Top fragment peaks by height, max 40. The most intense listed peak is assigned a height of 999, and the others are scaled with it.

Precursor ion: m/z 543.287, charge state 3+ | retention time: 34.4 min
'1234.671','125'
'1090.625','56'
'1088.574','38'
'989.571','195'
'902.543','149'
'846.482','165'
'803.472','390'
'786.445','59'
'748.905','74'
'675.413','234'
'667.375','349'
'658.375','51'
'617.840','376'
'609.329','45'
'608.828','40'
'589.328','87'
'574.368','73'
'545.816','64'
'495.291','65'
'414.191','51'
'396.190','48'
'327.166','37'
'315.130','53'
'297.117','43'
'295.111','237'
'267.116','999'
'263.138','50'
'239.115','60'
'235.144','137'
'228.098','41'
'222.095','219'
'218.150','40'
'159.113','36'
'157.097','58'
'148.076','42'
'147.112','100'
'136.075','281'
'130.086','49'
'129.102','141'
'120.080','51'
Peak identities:
147.112,y1 +K
218.150,y2 +A
574.368,y5 +SRL
675.413,y6 +T
803.472,y7 +Q
902.543,y8 +V
989.571,y9 +S
495.291,y9^2
1090.625,y10 +T
545.816,y10^2
589.328,y11^2 +S
1234.671,y12 +G
617.840,y12^2
667.375,y13^2 +V
748.905,y14^2 +Y
295.111,b2 +MY
129.102,y1-H2O
130.086,y1-NH3
786.445,y7-NH3
608.828,y12-H2O^2
609.329,y12-NH3^2
267.116,a2
157.097,int(VG)
235.144,int(YV-CO)
263.138,int(YV)
136.075,imm Y
Hits: {"MYVGSTSVQTSRLAK": "secure, 99%"}
PTMs: none | Chemical formula: C69H118N20O23S | Theoretical neutral mass: 1626.8399 Da | Cleavages seen: 12 of 14 | Species: Homo sapiens | Peptide ends: one end was not made by the enzyme | Residues whose order the peaks leave open: S11-L13

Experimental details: The analysed material came from Homo sapiens. Recorded for this sample: material: L-PRF conditioned medium; extract: conditioned medium, 3 kDa ultrafiltration. Digestion protease: trypsin. Instrument: LTQ Orbitrap Elite, HCD.